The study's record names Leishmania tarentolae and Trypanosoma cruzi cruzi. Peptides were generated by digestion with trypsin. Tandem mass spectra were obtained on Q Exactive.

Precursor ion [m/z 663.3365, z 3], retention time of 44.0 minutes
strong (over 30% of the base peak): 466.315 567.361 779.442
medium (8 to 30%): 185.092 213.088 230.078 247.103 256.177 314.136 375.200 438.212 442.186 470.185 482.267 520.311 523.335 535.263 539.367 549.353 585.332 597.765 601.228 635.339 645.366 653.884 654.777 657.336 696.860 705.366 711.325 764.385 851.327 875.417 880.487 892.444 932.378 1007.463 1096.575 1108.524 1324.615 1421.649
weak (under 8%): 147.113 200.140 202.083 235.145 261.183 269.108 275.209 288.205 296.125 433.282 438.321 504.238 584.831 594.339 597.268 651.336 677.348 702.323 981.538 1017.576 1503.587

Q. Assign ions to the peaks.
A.
- y1 +K, 147.113
- y2 +K, 275.209
- y4 +SA, 433.282
- y5 +S, 520.311
- y6 +D, 635.339
- y7 +E, 764.385
- y8 +Q, 892.444
- y9 +D, 1007.463
- y9^2, 504.238
- y10 +T, 1108.524
- y13 +PDT, 1421.649
- y13^2, 711.325
- b2 +RV, 256.177
- b4 +PL, 466.315
- b5 +T, 567.361
- b7 +PD, 779.442
- b8 +T, 880.487
- b9 +T, 981.538
- b10 +D, 1096.575
- b12^2 +QE, 677.348
- y8-17, 875.417
- y8-17^2, 438.212
- y13-18^2, 702.323
- b5-18, 549.353
- b9-18^2, 482.267
- a4, 438.321
- a5, 539.367
- precursor-18^3, 657.336
- internal PD-28, 185.092
- internal AK, 200.140
- internal PD, 213.088
- internal TPD-18, 296.125
- internal TPD, 314.136

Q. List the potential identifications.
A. RVPLTPDTTDQEDSSAKK [99%]

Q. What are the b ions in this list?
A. b2, b4, b5, b7, b8, b9, b10 and b12.

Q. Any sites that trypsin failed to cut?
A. n = 2; after R1 and K17.

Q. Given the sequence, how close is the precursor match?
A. The computed m/z is 663.3359; the error is therefore +0.9 ppm.